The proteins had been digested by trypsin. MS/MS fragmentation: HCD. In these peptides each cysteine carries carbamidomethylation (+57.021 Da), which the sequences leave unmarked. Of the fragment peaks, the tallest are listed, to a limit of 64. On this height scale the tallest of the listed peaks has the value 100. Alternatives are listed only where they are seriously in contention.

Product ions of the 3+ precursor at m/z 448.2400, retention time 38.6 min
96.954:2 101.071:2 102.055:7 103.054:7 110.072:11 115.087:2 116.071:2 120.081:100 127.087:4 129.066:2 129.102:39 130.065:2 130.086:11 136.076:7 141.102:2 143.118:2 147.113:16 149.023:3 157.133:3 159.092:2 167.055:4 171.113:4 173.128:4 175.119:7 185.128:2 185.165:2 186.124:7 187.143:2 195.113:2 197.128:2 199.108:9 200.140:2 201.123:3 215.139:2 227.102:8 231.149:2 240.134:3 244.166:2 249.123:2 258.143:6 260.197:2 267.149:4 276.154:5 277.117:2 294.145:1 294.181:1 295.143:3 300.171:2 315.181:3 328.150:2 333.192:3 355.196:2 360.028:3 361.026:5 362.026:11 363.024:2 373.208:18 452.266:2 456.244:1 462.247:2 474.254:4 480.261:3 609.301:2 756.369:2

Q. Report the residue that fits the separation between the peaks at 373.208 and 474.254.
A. The gap comes to 101.046. The residue that fits is threonine (T), residue mass 101.048.

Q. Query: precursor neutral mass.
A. Evaluating 3 × (m/z − 1.00728) gives 1341.698 Da.

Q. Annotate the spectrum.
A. y1+ 147.113, y2+ 276.154, y3+ 373.208, y4+ 474.254, b3+ 333.192, b4+ 480.261, b6+ 756.369, y1-H2O+ 129.102, y1-NH3+ 130.086, y2-H2O+ 258.143, y3-H2O+ 355.196, y4-H2O+ 456.244, b3-H2O+ 315.181, b4-H2O+ 462.247, a4+ 452.266, int. TP-CO 171.113, int. GK 186.124, int. IT-CO 187.143, int. IT-H2O 197.128, int. TP 199.108, int. IT 215.139, int. PE 227.102, int. FE-CO 249.123, int. FF-CO 267.149, int. FE 277.117, int. FF 295.143, int. TPE 328.150, immonium E 102.055, immonium F 120.081

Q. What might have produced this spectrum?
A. FGKFFEITPEK (0.99)

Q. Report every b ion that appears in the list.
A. b3, b4 and b6.

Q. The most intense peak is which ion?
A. The peak at m/z 120.081 is the ion immonium F, which here means the immonium ion of phenylalanine.

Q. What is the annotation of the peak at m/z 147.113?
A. Assignment for m/z 147.113: y1+, i.e. the last residue (K), charge 1+.